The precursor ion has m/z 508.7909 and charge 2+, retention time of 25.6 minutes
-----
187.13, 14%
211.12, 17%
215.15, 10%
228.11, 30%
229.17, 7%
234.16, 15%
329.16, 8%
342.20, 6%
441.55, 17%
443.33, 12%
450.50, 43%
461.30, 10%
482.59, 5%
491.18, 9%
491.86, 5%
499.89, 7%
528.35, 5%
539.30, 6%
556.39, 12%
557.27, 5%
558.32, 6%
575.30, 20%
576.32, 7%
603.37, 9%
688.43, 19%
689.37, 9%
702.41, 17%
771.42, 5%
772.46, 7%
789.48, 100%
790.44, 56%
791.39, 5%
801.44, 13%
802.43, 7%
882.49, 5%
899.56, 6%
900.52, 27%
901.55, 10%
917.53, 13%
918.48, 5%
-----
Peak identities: y2 +SK = 234.16, y4 +NI = 461.30, y5 +N = 575.30, y6 +L = 688.43, y7 +T = 789.48, y8 +Q = 917.53, b2 +VQ = 228.11, b3 +T = 329.16, b5 +LN = 556.39, y4-18 = 443.33, y5-17 = 558.32, y7-18 = 771.42, y7-17 = 772.46, y8-18 = 899.56, y8-17 = 900.52, y8-18^2+ = 450.50, b2-17 = 211.12, b5-17 = 539.30, a5 = 528.35, p-18^2+ = 499.89, y5 isotope = 576.32, y6 isotope = 689.37, y7 isotope = 790.44, y8-17 isotope = 901.55, y8 isotope = 918.48
Putative peptide: VQTLNNISK, near certain
Mods: none
Calculated mass: 1015.5662 Da
Share of listed intensity explained: 77%
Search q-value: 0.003
Observed mass: 1015.567 Da

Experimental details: Sample details: organism: enrichment culture (Acetobacterium wieringae and Comamonas sp.); material: cells; medium: H2/bicarbonate minimal medium; treatment: no isoprene; time: 10 days. Proteolysis: trypsin. Instrument: Orbitrap Fusion Lumos (fragmentation by HCD). Low-resolution MS/MS; allow 0.5 m/z on fragment masses.